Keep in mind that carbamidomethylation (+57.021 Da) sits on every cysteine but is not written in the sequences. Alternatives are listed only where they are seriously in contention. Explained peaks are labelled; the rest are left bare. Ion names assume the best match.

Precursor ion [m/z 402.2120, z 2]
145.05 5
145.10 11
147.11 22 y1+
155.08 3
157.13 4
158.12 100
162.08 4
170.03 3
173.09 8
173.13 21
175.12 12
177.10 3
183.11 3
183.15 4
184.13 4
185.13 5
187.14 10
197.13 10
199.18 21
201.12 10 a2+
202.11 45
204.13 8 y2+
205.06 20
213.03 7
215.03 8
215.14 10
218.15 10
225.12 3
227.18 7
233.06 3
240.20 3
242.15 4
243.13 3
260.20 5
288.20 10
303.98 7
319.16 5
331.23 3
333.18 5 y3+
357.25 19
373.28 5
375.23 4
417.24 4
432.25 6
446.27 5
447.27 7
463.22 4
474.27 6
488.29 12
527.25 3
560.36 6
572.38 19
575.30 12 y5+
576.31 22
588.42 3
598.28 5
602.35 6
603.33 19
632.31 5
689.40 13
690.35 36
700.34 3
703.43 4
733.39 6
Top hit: DLLEEGK
Confidence in the match: 75%

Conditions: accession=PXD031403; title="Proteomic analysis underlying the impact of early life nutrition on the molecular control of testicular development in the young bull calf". Origin (species): Bos taurus. Protease used: trypsin. Fragmentation was carried out by HCD, with Q Exactive as the instrument.